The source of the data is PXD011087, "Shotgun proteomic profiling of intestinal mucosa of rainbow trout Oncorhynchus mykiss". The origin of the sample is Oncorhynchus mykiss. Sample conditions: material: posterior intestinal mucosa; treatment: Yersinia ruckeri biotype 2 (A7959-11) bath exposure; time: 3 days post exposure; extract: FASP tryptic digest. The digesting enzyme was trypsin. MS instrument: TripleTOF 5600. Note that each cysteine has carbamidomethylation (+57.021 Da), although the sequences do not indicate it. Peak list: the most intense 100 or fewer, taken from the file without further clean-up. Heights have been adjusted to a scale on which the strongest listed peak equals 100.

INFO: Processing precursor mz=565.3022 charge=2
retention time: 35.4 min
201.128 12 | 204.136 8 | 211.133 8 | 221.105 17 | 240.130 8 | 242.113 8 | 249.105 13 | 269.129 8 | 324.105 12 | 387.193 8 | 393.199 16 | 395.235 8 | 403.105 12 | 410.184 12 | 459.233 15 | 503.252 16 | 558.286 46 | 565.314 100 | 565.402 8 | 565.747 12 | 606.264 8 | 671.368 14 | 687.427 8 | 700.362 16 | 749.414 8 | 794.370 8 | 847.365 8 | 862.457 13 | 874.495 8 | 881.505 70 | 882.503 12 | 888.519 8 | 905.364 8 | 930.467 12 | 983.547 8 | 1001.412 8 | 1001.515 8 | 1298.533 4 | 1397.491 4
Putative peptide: [Gln->pyro-Glu]-QHPILPQEGK [90%]
Mods: cyclisation to pyroglutamate on the N-terminus
Elemental formula: C51H80N14O15
Precursor error: -2.6 ppm
Intensity explained: 31%
Bonds covered: 4 of 9
Measured neutral mass: 1128.590 Da
Stretches of unproven order: Q1-H2, P3-I4, P6-E8, G9-K10
Fragment annotation: 204.136 y(2); 221.105 a(2); 459.233 b(4); 558.286 y(5); 671.368 y(6); 881.505 y(8); 882.503 y(8) isotope